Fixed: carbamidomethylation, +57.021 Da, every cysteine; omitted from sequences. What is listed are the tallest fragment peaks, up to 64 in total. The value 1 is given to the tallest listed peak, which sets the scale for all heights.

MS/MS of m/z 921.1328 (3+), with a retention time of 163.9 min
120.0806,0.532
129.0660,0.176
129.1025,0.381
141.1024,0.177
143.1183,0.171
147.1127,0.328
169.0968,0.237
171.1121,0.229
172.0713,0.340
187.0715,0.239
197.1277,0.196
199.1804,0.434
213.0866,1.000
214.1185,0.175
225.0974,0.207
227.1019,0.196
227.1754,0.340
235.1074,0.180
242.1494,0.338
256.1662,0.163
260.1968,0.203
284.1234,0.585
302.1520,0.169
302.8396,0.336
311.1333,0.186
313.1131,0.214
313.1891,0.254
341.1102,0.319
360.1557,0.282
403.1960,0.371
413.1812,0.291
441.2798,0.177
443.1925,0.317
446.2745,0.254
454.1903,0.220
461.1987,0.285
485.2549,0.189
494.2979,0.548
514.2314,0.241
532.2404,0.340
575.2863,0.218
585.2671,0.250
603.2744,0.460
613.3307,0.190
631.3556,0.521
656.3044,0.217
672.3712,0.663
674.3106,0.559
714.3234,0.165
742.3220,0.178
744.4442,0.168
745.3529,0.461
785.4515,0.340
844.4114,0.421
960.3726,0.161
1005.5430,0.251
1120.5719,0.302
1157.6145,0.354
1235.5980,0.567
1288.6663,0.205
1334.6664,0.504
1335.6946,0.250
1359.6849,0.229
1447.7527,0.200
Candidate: APDFTAAAVLGNGEIVN[Deamidated]DFNLHSFIK
Confidence in the match: 0.98
Competing matches: none in contention
PTMs: deamidation on N17; Precursor error: +0.2 ppm; From protein: Thioredoxin peroxidase (ahpC, B4EU10); Protein positions: 8-33; Precursor neutral mass: 2760.377 Da
Peaks accounted for:
120.0806,0.532 (F immonium)
129.0660,0.176 (?)
129.1025,0.381 (y1-H2O)
141.1024,0.177 (a2)
143.1183,0.171 (internal AV-CO)
147.1127,0.328 (y1)
169.0968,0.237 (b2)
171.1121,0.229 (internal AV)
172.0713,0.340 (internal GN)
187.0715,0.239 (internal GE)
197.1277,0.196 (?)
199.1804,0.434 (?)
213.0866,1.000 (internal PD)
214.1185,0.175 (internal AAA)
225.0974,0.207 (internal HS)
227.1019,0.196 (?)
227.1754,0.340 (?)
235.1074,0.180 (internal SF)
242.1494,0.338 (internal AAV)
256.1662,0.163 (?)
260.1968,0.203 (y2)
284.1234,0.585 (b3)
302.1520,0.169 (?)
302.8396,0.336 (?)
311.1333,0.186 (?)
313.1131,0.214 (?)
313.1891,0.254 (internal AAAV)
341.1102,0.319 (?)
360.1557,0.282 (internal PDF)
403.1960,0.371 (?)
413.1812,0.291 (b4-H2O)
441.2798,0.177 (?)
443.1925,0.317 (?)
446.2745,0.254 (?)
454.1903,0.220 (?)
461.1987,0.285 (internal PDFT)
485.2549,0.189 (?)
494.2979,0.548 (y4)
514.2314,0.241 (b5-H2O)
532.2404,0.340 (b5)
575.2863,0.218 (?)
585.2671,0.250 (b6-H2O)
603.2744,0.460 (b6)
613.3307,0.190 (?)
631.3556,0.521 (y5)
656.3044,0.217 (b7-H2O)
672.3712,0.663 (?)
674.3106,0.559 (b7)
714.3234,0.165 (?)
742.3220,0.178 (?)
744.4442,0.168 (y6)
745.3529,0.461 (b8)
785.4515,0.340 (?)
844.4114,0.421 (b9)
960.3726,0.161 (?)
1005.5430,0.251 (y8)
1120.5719,0.302 (y9)
1157.6145,0.354 (?)
1235.5980,0.567 (y10)
1288.6663,0.205 (?)
1334.6664,0.504 (y11)
1335.6946,0.250 (?)
1359.6849,0.229 (?)
1447.7527,0.200 (y12)

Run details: The study covers Candida albicans and Proteus mirabilis HI4320. Conditions of this sample: strain: HI4320; medium: KBM cell culture medium; treatment: none (unconditioned medium); time: 5 h. Cleavage enzyme: trypsin. Run on Q Exactive HF.